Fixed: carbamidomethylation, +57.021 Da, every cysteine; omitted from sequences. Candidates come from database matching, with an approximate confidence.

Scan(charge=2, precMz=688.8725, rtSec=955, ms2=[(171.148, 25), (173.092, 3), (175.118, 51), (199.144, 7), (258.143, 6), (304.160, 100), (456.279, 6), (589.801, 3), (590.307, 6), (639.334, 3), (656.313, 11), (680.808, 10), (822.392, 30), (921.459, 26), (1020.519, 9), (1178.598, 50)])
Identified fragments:
- y1 +R, 175.118
- y2 +E, 304.160
- y7, 822.392
- y8 +V, 921.459
- y9 +V, 1020.519
- y11 +GT, 1178.598
- y11++, 589.801
- y12++ +V, 639.334
- b2 +VV, 199.144
- b5 +GTV, 456.279
- a2, 171.148
- internal VGT, 258.143
Match: VVGTVVSTSKDER - probable, 85%
Calculated mass: 1375.7307 Da; Mass error: -0.2 ppm; Share of listed intensity explained: 91%; Cleavages seen: 7 of 12; Observed mass: 1375.730 Da

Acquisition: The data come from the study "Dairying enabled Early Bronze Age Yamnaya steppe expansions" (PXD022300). Sample conditions: organism: Homo sapiens; material: dental calculus (ancient). Cleaved with trypsin. Run on Q Exactive HF.